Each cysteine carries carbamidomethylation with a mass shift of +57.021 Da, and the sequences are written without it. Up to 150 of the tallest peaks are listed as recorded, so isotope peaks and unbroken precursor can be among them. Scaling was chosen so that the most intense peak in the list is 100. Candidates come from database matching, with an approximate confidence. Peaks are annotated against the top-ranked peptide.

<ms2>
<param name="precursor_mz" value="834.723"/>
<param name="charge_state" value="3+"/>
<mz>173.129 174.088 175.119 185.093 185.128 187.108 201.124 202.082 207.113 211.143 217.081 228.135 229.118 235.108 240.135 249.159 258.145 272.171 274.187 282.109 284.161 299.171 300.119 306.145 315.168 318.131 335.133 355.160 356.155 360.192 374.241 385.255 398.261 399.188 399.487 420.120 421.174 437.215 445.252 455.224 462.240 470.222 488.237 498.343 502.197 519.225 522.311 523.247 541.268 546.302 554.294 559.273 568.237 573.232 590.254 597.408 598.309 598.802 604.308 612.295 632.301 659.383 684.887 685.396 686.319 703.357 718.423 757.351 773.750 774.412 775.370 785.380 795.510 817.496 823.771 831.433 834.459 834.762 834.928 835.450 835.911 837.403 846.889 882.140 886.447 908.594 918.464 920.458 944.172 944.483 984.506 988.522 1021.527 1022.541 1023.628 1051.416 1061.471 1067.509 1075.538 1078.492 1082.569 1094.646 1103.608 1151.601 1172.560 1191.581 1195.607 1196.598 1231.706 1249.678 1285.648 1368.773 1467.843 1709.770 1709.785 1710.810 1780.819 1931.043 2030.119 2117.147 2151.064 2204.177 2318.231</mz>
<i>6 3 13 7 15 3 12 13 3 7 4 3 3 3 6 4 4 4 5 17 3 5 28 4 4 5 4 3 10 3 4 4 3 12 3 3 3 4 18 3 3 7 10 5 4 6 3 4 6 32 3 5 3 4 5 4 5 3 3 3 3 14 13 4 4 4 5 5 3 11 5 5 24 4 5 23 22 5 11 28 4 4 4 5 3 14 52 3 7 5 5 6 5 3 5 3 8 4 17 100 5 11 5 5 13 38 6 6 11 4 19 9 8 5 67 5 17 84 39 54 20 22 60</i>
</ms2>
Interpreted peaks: y1 at 175.119, y2 at 274.187, y4 at 445.252, y5 at 546.302, y6 at 659.383, y7 at 774.412, y8 at 831.433, y9 at 918.464, y10 at 1078.492, y11 at 1191.581, y16 at 1709.785, y17 at 1780.819, b2 at 217.081, b3 at 318.131, b5 at 488.237, b6 at 559.273, y10-NH3 at 1061.471, y16-NH3^2 at 846.889, b3-H2O at 300.119, b4-H2O at 399.188, b5-H2O at 470.222, b6-H2O at 541.268, b8-H2O at 775.370, int AAY at 306.145, int GNY at 335.133, int PSGN at 356.155, int CSGD at 420.120, int PSGNYI at 632.301
First choice: DTTVAAYAPSGNYICSGDITGNVR [firm, 99%]
Modified residues: only the fixed ones; Molecular formula: C105H164N30O39S; Cleavages seen: 16 of 23; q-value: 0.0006; Protein's organism: Nematostella vectensis; Precursor neutral mass: 2501.147 Da; Order not fixed by the main ion series: D1-T2, V4-A5, P9-Y13, G21-N22

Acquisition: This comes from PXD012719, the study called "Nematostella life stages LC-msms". Derived from Nematostella vectensis. The proteins had been digested by trypsin. The data come from Q Exactive. The software merged each recognised isotope cluster into one peak at charge 1.